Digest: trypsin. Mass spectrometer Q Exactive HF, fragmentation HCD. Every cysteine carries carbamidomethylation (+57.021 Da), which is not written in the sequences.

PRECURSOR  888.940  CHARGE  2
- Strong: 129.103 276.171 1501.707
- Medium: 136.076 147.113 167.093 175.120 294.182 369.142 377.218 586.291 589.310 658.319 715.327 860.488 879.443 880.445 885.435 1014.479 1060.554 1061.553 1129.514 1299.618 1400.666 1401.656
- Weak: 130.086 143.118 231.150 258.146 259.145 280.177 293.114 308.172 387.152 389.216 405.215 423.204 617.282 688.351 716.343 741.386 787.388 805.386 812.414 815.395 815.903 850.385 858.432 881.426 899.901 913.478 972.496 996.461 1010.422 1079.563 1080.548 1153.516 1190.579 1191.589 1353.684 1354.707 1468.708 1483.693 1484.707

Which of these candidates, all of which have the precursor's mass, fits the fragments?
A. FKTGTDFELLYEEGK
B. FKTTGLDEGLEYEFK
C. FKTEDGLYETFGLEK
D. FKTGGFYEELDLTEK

Result: B, FKTTGLDEGLEYEFK.

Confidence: firm
Fragment assignments: 129.10 -> y1-H2O | 130.09 -> y1-NH3 | 136.08 -> imm. Y | 147.11 -> y1 | 259.15 -> b2-NH3 | 276.17 -> b2 | 294.18 -> y2 | 377.22 -> b3 | 405.22 -> y3-H2O | 586.29 -> y4 | 715.33 -> y5 | 815.40 -> y14++ | 815.90 -> y14++ isotope | 885.44 -> y7 | 996.46 -> y8-H2O | 1014.48 -> y8 | 1129.51 -> y9 | 1191.59 -> b11 | 1299.62 -> y11 | 1400.67 -> y12 | 1483.69 -> b13 | 1484.71 -> b13 isotope | 1501.71 -> y13